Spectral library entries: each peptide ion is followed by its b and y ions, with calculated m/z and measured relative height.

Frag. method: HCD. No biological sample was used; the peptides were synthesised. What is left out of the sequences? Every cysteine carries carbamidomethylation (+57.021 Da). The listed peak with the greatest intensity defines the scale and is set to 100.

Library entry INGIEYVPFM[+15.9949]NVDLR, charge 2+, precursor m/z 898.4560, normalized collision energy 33
175.119 17 y1
228.134 20 b2
285.156 67 b3
288.203 62 y2
398.240 4 b4
403.230 4 y3
504.253 4 y8^2
527.282 2 b5
616.341 7 y5
763.377 3 y6
910.445 3 y7
1007.498 100 y8
1106.566 17 y9
1269.630 15 y10
1398.672 14 y11
1568.778 3 y13

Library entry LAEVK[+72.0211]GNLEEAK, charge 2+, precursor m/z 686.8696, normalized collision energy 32
147.113 19 y1
185.128 70 b2
218.150 26 y2
314.171 62 b3
347.193 15 y3
413.239 14 b4
476.235 16 y4
480.753 20 y8^2
530.288 6 y9^2
589.319 16 y5
594.809 4 y10^2
613.356 7 b5
703.362 9 y6
760.384 100 y7
784.420 1 b7
897.504 3 b8
960.500 55 y8
1059.568 19 y9
1155.589 1 b10
1188.611 27 y10
1259.648 6 y11

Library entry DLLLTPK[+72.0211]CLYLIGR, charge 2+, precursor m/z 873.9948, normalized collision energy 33
175.119 32 y1
229.118 100 b2
232.140 20 y2
342.202 70 b3
345.224 8 y3
455.286 8 b4
458.309 9 y4
556.334 5 b5
621.372 9 y5
734.456 6 y6

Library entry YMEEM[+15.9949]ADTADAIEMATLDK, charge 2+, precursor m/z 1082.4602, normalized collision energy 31
147.113 24 y1
262.140 57 y2
295.111 46 b2
375.224 37 y3
424.154 58 b3
476.271 100 y4
547.309 57 y5
553.196 44 b4
678.349 52 y6
697.329 2 y13^2
700.232 18 b5
771.269 15 b6
807.392 78 y7
886.296 7 b7
920.476 17 y8
987.343 5 b8
991.513 36 y9
1058.380 2 b9
1106.540 76 y10
1173.407 7 b10
1177.577 37 y11
1244.445 2 b11
1278.625 74 y12
1357.529 5 b12
1393.651 70 y13
1464.689 41 y14
1611.724 11 y15
1740.767 5 y16

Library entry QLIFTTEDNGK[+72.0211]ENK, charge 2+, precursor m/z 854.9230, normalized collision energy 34
147.113 21 y1
242.150 100 b2
261.156 25 y2
355.234 46 b3
390.198 13 y3
590.314 14 y4
647.336 25 y5
761.379 42 y6
876.406 30 y7
1005.448 21 y8
1106.496 48 y9
1207.544 64 y10
1354.612 59 y11
1467.696 28 y12

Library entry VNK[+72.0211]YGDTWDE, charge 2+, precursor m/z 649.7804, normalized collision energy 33
148.060 68 y1
214.119 10 b2
263.087 71 y2
414.235 100 b3
749.346 12 b6